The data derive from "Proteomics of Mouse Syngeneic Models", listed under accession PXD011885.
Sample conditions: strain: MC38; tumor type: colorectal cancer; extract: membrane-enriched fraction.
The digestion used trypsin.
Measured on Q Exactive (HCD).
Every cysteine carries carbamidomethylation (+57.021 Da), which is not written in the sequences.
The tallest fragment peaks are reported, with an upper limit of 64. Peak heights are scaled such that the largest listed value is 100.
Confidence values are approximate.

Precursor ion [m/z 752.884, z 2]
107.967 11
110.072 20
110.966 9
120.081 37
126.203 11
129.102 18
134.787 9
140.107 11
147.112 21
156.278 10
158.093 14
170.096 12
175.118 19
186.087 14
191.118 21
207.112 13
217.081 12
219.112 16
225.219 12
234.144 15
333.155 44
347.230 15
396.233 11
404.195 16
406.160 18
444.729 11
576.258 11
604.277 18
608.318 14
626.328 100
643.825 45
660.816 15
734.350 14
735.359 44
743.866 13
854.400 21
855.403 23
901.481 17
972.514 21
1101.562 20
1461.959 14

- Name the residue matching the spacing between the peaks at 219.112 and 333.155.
  They sit 114.043 apart, and that matches asparagine (N) (residue mass 114.043).

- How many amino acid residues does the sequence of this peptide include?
  The peptide has 14 residues.

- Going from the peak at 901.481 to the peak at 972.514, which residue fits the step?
  Gap: 71.033 | Match: alanine (A) | Residue mass: 71.037

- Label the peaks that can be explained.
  {"626.328": "y6", "643.825": "y12++", "333.155": "b3", "120.081": "immonium F", "191.118": "a2", "972.514": "y9", "147.112": "y1", "110.072": "immonium H", "1101.562": "y10", "129.102": "y1-H2O", "604.277": "b6", "901.481": "y8", "219.112": "b2", "404.195": "b4", "186.087": "internal-NA", "608.318": "y6-H2O", "158.093": "internal-NA-CO", "743.866": "precursor-H2O++"}

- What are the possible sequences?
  {"AFNAEAFKPGSTHK": "near certain, 99%"}

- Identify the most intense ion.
  The ion y6 accounts for m/z 626.328: the last 6 residues (PGSTHK), charge 1+.

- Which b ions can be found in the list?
  b2, b3, b4 and b6.

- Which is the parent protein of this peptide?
  Protein RRP5 homolog (Pdcd11, Q6NS46), residues 405 to 418.

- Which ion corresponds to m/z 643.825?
  Ion: y12++. m/z: 643.825. Corresponds to the last 12 residues (NAEAFKPGSTHK), charge 2+.